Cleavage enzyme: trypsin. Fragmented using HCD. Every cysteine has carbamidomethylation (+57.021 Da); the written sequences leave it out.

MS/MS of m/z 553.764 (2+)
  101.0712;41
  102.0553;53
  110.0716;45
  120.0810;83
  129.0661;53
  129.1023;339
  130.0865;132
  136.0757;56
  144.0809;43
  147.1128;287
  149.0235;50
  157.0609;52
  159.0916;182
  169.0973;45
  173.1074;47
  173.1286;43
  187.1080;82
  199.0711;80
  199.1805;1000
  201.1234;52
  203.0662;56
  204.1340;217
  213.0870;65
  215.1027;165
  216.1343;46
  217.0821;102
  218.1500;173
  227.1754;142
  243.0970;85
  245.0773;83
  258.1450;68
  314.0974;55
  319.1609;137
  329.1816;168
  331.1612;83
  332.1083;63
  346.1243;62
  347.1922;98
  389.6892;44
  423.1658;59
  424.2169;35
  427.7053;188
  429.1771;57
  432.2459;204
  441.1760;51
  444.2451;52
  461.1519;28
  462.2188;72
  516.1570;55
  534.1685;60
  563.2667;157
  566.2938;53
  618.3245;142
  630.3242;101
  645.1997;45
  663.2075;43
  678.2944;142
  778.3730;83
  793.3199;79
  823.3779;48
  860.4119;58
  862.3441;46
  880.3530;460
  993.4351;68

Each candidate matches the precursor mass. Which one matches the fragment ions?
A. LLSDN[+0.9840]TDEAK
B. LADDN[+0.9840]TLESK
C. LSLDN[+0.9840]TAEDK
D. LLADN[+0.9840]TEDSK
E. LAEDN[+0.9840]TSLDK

The answer is A.

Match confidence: 99%
Matched peaks: [(102.0553, "imm. E"), (129.1023, "y1-H2O"), (130.0865, "y1-NH3"), (147.1128, "y1"), (199.0711, "int(N[+0.9840]T-H2O)"), (199.1805, "a2"), (201.1234, "y2-NH3"), (203.0662, "int(SD)"), (217.0821, "int(N[+0.9840]T)"), (218.1500, "y2"), (227.1754, "b2"), (245.0773, "int(DE)"), (314.0974, "int(DN[+0.9840]T-H2O)"), (329.1816, "y3-H2O"), (332.1083, "int(DN[+0.9840]T)"), (346.1243, "int(TDE)"), (347.1922, "y3"), (461.1519, "int(N[+0.9840]TDE)"), (462.2188, "y4"), (563.2667, "y5"), (678.2944, "y6"), (793.3199, "y7"), (862.3441, "y8-H2O"), (880.3530, "y8"), (993.4351, "y9")]